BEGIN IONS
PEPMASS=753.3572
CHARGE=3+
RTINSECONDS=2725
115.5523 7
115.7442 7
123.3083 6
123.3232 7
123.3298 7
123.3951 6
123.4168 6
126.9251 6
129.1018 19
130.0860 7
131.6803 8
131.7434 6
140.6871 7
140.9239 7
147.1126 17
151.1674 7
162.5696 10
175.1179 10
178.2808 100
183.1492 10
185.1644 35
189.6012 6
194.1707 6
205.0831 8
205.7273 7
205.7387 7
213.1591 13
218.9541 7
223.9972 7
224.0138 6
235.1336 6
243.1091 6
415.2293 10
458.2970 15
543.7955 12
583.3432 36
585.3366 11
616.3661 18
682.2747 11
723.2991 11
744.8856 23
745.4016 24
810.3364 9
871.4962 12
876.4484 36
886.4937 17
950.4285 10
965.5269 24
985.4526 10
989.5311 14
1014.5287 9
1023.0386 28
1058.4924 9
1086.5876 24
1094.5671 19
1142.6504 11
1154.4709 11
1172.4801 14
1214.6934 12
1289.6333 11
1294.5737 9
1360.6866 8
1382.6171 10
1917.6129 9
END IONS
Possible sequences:
* LNDSDHQSSTSPLMEGTPTIK, probability 90%
Modifications: none
Formula: C93H152N26O37S
Bonds covered: 9 of 20
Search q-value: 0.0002
Protein: Vam6/Vps39-like protein (VPS39, Q96JC1)
Species: Homo sapiens
Assigned peaks: {"y1-18": 129.1018, "y1-17": 130.0860, "y1": 147.1126, "y4": 458.2970, "y10^2+": 543.7955, "y6": 616.3661, "b6": 682.2747, "y7": 745.4016, "b7": 810.3364, "y8": 876.4484, "y9": 989.5311, "y10": 1086.5876, "b11-18": 1154.4709, "b11": 1172.4801, "b13": 1382.6171}

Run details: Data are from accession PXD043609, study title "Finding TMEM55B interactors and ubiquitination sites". Sample: Homo sapiens. The sample: strain: U2OS; material: cells; genotype: overexpression of TMEM55B-GFP; extract: GFP immunoprecipitation, gel bands. The protease here was trypsin. Fragmentation was carried out by HCD, with Orbitrap Fusion Lumos as the instrument.